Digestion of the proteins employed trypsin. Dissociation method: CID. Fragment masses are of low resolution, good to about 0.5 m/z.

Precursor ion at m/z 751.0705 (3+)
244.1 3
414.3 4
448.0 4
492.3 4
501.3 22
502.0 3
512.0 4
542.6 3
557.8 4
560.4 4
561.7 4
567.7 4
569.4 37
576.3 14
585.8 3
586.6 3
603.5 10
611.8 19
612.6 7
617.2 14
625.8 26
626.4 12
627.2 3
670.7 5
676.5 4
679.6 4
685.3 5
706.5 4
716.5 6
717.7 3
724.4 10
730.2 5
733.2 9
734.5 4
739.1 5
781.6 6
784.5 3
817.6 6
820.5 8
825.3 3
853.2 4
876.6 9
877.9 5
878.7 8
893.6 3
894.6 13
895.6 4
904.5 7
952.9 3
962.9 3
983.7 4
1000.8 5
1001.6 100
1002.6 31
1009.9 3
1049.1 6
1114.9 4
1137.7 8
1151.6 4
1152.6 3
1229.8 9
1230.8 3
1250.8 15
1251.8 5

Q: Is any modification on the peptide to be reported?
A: Yes, namely a heavy SILAC label on R3 and a heavy SILAC label on K20.

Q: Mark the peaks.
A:
  501.3 y9^2
  569.4 b10^2
  603.5 y5
  617.2 b11-18^2
  625.8 b11^2
  679.6 y12^2
  706.5 b6-18
  716.5 y6
  724.4 b6
  781.6 b7
  817.6 y7
  825.3 b15^2
  876.6 b8-18
  894.6 b8
  895.6 b8 13C
  1001.6 y9
  1002.6 y9 13C
  1049.1 b19^2
  1114.9 y10
  1137.7 b10
  1229.8 y11
  1230.8 y11 13C
  1250.8 b11
  1251.8 b11 13C

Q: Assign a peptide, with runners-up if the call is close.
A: EER(+10.01)EAVGIQDLPSTLYTALK(+8.01) - almost certain

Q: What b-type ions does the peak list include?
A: b6, b7, b8, b10, b11, b15 and b19.

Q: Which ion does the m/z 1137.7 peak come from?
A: You are looking at b10 at m/z 1137.7, which corresponds to the first 10 residues (EEREAVGIQD), charge 1+.